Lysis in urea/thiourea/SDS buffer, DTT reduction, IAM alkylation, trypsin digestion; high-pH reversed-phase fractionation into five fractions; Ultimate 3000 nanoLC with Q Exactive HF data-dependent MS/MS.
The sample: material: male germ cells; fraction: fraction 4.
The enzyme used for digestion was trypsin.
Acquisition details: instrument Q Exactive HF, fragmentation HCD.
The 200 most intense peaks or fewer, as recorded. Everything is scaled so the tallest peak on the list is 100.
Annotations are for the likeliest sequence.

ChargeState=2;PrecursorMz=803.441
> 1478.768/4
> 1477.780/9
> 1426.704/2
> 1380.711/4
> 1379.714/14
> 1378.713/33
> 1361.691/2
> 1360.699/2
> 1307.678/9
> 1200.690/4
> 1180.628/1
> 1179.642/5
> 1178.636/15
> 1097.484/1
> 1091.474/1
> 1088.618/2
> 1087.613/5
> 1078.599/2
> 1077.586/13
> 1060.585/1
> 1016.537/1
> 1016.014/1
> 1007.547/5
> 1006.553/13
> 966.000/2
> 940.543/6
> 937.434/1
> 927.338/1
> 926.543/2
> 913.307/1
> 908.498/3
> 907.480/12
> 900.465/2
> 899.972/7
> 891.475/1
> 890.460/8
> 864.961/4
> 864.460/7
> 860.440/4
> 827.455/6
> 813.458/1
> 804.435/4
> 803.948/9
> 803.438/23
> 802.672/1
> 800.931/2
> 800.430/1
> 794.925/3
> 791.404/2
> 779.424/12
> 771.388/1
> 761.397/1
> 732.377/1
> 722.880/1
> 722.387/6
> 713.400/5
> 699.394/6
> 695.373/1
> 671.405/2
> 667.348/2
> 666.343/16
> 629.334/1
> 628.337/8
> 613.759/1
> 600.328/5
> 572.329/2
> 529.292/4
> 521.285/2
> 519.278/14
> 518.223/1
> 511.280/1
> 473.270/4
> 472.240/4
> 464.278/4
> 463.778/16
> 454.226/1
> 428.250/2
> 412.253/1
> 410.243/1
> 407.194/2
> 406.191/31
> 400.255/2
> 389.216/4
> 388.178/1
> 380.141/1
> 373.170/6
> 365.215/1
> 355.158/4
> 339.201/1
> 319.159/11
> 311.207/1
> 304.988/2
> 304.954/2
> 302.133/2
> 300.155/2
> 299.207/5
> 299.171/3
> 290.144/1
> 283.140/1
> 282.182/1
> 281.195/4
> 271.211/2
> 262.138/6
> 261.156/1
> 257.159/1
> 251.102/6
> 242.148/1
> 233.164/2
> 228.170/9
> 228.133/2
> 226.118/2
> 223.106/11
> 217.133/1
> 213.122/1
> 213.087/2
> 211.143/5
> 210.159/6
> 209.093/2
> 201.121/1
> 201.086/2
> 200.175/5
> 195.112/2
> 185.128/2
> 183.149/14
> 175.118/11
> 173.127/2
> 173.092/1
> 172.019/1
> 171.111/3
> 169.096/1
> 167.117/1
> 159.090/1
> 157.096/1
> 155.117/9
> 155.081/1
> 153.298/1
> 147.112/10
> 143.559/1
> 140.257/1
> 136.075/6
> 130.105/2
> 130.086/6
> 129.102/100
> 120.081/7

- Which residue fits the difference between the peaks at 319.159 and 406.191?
  The peaks are 87.032 apart, matching serine (S) with residue mass 87.032.

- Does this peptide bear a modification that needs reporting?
  No reportable modification.

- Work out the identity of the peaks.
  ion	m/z
y1 +K	147.11
y2 +D	262.14
y3 +G	319.16
y4 +S	406.19
y5 +I	519.28
y6 +F	666.34
y7 +L	779.42
y8 +Q	907.48
y9 +V	1006.55
y10 +A	1077.59
y11 +T	1178.64
y12 +E	1307.68
y13 +A	1378.71
y14 +V	1477.78
b2 +KV	228.17
b3 +A	299.21
b4 +E	428.25
b5 +T	529.29
b6 +A	600.33
b7 +V	699.39
b8 +Q	827.46
b9 +L	940.54
b10 +F	1087.61
b11 +I	1200.69
y1-H2O	129.10
y1-NH3	130.09
y3-NH3	302.13
y4-H2O	388.18
y8-NH3	890.46
y13-H2O	1360.70
b2-H2O	210.16
b2-NH3	211.14
b3-H2O	281.20
b3-NH3	282.18
b4-H2O	410.24
b5-H2O	511.28
a2	200.18
a3	271.21
a4	400.26
a7	671.41
p-NH3(2+)	794.93
p(2+)	803.44
int TA-H2O	155.08
int VA	171.11
int TA	173.09
int IS-CO	173.13
int AE	201.09
int IS	201.12
int VQ	228.13
int LF-CO	233.16
int QL	242.15
int LF	261.16
int AVQ	299.17
int VAE	300.16
int AETA	373.17
int QLF	389.22
int AVQL	412.25
imm. F	120.08
y1-H2O M+1	130.11
y4 M+1	407.19
y6 M+1	667.35
y10 M+1	1078.60
b10 M+1	1088.62
y11 M+1	1179.64
y13-H2O M+1	1361.69
y13 M+1	1379.71
y13 M+2	1380.71

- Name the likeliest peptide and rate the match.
  KVAETAVQLFISGDK 99%

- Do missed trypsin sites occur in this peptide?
  1 in total, after K1.

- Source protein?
  Eukaryotic peptide chain release factor subunit 1 (Etf1, Q8BWY3), residues 204 to 218.

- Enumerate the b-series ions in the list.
  b2, b3, b4, b5, b6, b7, b8, b9, b10 and b11.

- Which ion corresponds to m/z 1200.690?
  The annotation at m/z 1200.690 is b11, which stands for the first 11 residues (KVAETAVQLFI), charge 1+.